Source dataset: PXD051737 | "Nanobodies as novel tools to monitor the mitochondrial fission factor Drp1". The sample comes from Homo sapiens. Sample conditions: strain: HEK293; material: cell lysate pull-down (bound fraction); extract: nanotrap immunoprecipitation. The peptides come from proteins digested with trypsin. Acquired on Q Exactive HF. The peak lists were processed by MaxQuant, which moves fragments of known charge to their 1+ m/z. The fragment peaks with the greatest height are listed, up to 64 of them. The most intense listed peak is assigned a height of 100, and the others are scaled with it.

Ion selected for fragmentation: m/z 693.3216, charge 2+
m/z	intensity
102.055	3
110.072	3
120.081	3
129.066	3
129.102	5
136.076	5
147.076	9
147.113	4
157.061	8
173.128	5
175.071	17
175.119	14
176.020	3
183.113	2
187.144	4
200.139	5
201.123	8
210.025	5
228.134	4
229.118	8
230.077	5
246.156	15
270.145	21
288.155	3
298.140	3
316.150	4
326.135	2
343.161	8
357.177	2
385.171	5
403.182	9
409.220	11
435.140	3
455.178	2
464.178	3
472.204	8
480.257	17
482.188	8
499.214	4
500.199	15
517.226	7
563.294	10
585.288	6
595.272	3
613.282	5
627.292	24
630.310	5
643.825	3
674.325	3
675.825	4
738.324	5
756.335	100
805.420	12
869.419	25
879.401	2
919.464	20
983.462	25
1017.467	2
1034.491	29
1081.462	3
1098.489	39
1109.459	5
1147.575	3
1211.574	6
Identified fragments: 756.34 = y6, 1098.49 = y9, 1034.49 = y9-CH4SO, 869.42 = y7, 983.46 = y8, 627.29 = y5, 270.15 = b3-H2O, 919.46 = y8-CH4SO, 480.26 = y4, 175.07 = b2, 246.16 = y2, 500.20 = b5-NH3, 175.12 = y1, 805.42 = y7-CH4SO, 409.22 = y3, 563.29 = y5-CH4SO, 403.18 = b4, 147.08 = a2, 472.20 = internal DNIE, 343.16 = internal LDN, 201.12 = internal SL, 229.12 = internal LD, 157.06 = b2-H2O, 517.23 = b5, 1211.57 = y10, 136.08 = imm. Y, 230.08 = internal DN, 630.31 = b6, 173.13 = internal SL-CO, 738.32 = y6-H2O, 200.14 = internal NI-CO, 385.17 = b4-H2O, 613.28 = b6-NH3, 499.21 = b5-H2O, 316.15 = internal SLD, 228.13 = internal NI, 102.06 = imm. E, 298.14 = internal SLD-H2O, 1147.58 = y10-CH4SO, 1081.46 = y9-NH3, 288.16 = b3, 183.11 = internal SL-H2O, 357.18 = internal NIE
Best hit: SSLDNIEM[+15.9949]AYAR
Match confidence: secure
Modified residues: oxidation on M8
Molecular formula: C57H92N16O22S
Mass error: -0.5 ppm
Intensity explained: 88%
Cleavages seen: 10 of 11
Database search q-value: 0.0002
Protein: Nuclear pore complex protein Nup93 (NUP93, Q8N1F7)
Location: 176-187